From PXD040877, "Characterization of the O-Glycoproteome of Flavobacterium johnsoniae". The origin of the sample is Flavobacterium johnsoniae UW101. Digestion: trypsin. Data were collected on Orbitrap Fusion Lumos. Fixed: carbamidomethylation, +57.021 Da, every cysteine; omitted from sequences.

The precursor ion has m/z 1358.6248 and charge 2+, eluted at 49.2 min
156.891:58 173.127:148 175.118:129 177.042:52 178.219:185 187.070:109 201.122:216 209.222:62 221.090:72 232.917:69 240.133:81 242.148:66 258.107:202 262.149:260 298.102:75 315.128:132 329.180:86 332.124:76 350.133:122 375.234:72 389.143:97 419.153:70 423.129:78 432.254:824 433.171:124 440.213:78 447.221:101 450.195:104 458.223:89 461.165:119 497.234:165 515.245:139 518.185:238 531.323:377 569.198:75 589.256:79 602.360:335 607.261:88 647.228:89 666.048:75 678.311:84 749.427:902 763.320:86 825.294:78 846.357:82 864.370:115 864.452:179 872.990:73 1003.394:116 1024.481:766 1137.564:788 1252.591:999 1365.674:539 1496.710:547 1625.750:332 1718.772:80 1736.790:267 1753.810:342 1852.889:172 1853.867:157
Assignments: 175.118 (y1), 262.149 (y2), 375.234 (y3), 432.254 (y4), 531.323 (y5), 602.360 (y6), 749.427 (y7), 864.452 (y8), 1024.481 (y9), 1137.564 (y10), 1252.591 (y11), 1365.674 (y12), 1496.710 (y13), 1625.750 (y14), 1753.810 (y15), 1852.889 (y16), 201.122 (b2), 329.180 (b3), 458.223 (b4), 515.245 (b5), 678.311 (b6), 864.370 (b8), 1736.790 (y15-NH3), 440.213 (b4-H2O), 497.234 (b5-H2O), 846.357 (b8-H2O), 173.127 (a2), 187.070 (int(EG)), 221.090 (int(GY)), 242.148 (int(LQ)), 258.107 (int(QE)), 315.128 (int(QEG)), 332.124 (int(EGY-H2O)), 350.133 (int(EGY)), 423.129 (int(CDF))
Interpretation: SLQEGYGEVQEMIDICDFAVGLSR, probability 0.99
Modified residues: only the fixed ones; Molecular formula: C116H182N30O41S2; Theoretical neutral mass: 2715.2520 Da; Precursor error: -6.2 ppm; Cleavages seen: 21 of 23; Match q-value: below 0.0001; Protein: aldehyde dehydrogenase (NAD(+)) (Fjoh_1225, A5FKL2); Location: 112-135; Taxon: Flavobacterium johnsoniae; Neutral mass: 2715.235 Da; Order not fixed by the main ion series: S1-L2, G7-E8